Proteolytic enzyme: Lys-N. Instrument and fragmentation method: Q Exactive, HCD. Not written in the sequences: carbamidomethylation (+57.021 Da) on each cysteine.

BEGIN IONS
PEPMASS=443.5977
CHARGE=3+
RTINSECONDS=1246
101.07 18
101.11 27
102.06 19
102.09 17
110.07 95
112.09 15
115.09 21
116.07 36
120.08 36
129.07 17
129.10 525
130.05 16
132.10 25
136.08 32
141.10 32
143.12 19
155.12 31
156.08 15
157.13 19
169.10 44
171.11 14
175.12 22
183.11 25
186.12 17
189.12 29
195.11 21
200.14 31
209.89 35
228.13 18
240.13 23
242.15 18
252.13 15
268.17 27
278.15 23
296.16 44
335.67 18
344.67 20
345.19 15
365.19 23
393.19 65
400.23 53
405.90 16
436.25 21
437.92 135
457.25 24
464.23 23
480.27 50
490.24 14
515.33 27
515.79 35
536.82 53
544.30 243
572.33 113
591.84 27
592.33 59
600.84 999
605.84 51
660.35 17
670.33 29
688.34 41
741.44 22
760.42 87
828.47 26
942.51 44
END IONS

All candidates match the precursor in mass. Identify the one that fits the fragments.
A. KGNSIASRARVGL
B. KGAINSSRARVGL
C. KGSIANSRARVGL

B: KGAINSSRARVGL. Per candidate, the matched b and y ions number 6 for A, 8 for B and 6 for C.

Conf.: near certain, 99%
Interpreted peaks:
ion	m/z
internal-GA-CO	101.07
a1	101.11
imm. R-NH3	112.09
internal-GA	129.07
y1	132.10
b2-NH3	169.10
y2-H2O	171.11
b2	186.12
y2	189.12
internal-IN-CO	200.14
internal-IN	228.13
b3-NH3	240.13
internal-GAI	242.15
precursor-NH3 3+	437.92
y9 2+	480.27
y5	515.33
y10 2+	536.82
y11 2+	572.33
y12-H2O 2+	591.84
y12 2+	600.84
y7-NH3	741.44
y8-NH3	828.47
y9-NH3	942.51